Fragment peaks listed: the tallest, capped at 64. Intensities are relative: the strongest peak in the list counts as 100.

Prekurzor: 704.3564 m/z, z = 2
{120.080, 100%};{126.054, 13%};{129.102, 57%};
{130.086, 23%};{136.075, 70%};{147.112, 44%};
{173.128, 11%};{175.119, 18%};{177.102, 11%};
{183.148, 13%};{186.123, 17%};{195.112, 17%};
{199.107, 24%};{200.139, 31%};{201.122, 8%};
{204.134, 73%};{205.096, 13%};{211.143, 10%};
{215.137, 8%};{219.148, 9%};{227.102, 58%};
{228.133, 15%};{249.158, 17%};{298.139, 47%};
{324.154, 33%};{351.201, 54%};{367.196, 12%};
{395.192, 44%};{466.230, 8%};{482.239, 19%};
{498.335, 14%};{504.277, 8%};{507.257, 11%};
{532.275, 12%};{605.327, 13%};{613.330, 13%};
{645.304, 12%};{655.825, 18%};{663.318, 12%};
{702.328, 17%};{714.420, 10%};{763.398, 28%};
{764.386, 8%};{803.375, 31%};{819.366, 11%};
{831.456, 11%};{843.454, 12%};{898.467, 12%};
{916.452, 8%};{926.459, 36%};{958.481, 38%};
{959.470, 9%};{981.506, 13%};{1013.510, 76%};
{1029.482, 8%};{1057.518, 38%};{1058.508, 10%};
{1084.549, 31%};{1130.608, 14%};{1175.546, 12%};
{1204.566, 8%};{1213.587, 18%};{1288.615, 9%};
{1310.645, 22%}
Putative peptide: PPEAPITGYMFGK (prob. 0.90)
Theoretical neutral mass: 1406.6904 Da | Bond coverage: 12 of 12 | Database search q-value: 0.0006 | Protein: Poly [ADP-ribose] polymerase 2 (PARP2, Q9UGN5) | Taxon: Homo sapiens | Termini: one end was not made by the enzyme | Residues the ladder does not order: none
Peaks accounted for: y_1 147.112 | y_2 204.134 | y_3 351.201 | y_4 482.239 | y_5 645.304 | y_6 702.328 | y_7 803.375 | y_8 916.452 | y_9 1013.510 | y_9++ 507.257 | y_10 1084.549 | y_11 1213.587 | y_12 1310.645 | y_12++ 655.825 | b_2 195.112 | b_3 324.154 | b_4 395.192 | b_6 605.327 | b_8 763.398 | b_9 926.459 | b_11 1204.566 | y_1-H2O 129.102 | y_1-NH3 130.086 | y_2-H2O 186.123 | b_2-H2O 177.102 | a_4 367.196 | a_9 898.467 | internal PI-CO 183.148 | internal PE-CO 199.107 | internal FG 205.096 | internal PI 211.143 | internal IT 215.137 | internal PE 227.102 | internal PEA 298.139 | internal PITGY 532.275 | internal PITGYM 663.318 | F immonium 120.080 | Y immonium 136.075

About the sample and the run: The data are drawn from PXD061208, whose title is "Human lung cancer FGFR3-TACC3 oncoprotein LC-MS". Sample source (organism): Homo sapiens. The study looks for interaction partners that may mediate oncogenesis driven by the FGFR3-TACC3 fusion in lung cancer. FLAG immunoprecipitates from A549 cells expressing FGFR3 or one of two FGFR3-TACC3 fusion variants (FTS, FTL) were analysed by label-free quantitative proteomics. Sample conditions: strain: A549; material: cell lysate immunoprecipitate; genotype: FGFR3 overexpression; extract: anti-FLAG immunoprecipitation. Protease: trypsin. Data were collected with HCD fragmentation on Orbitrap Exploris 480.